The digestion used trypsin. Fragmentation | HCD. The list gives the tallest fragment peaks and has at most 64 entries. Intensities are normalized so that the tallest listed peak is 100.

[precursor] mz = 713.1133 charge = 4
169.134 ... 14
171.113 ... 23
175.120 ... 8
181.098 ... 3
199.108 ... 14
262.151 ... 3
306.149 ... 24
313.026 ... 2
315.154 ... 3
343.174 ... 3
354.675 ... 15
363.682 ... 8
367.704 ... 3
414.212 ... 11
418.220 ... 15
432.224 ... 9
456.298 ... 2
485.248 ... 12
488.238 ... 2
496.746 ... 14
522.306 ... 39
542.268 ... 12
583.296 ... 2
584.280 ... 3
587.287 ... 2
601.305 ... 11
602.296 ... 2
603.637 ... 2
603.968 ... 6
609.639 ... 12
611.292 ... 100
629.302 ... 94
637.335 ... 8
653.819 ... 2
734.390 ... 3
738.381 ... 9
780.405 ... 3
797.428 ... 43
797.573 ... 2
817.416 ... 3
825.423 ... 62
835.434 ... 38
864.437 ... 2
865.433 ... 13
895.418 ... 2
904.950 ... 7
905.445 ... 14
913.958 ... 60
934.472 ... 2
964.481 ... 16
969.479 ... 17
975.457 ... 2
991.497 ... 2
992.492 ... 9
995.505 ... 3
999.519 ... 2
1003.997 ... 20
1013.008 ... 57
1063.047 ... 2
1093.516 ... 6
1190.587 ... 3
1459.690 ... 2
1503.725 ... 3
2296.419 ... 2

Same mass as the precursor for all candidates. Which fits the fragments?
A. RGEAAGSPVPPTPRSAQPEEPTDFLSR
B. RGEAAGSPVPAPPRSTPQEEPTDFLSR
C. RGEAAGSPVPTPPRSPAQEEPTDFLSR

C, i.e. RGEAAGSPVPTPPRSPAQEEPTDFLSR.

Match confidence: 99%
Fragment assignments: 611.292 -> y10^2+ | 629.302 -> b7 | 825.423 -> b9 | 913.958 -> y16^2+ | 1013.008 -> y18^2+ | 797.428 -> a9 | 522.306 -> y4 | 835.434 -> y7 | 306.149 -> b7-H2O^2+ | 171.113 -> internal PT-CO | 1003.997 -> y18-H2O^2+ | 964.481 -> y8 | 354.675 -> b8-H2O^2+ | 418.220 -> y7^2+ | 905.445 -> b10-NH3 | 199.108 -> internal PT | 865.433 -> y15^2+ | 542.268 -> b6 | 609.639 -> y16^3+ | 485.248 -> b5 | 414.212 -> b4 | 601.305 -> a7 | 738.381 -> y6 | 637.335 -> y5 | 363.682 -> b8^2+ | 175.120 -> y1 | 904.950 -> y16-H2O^2+ | 1093.516 -> y9 | 817.416 -> y7-H2O | 181.098 -> internal PT-H2O | 343.174 -> b3 | 262.151 -> y2 | 315.154 -> b7^2+ | 934.472 -> b19-H2O^2+ | 1459.690 -> y13-NH3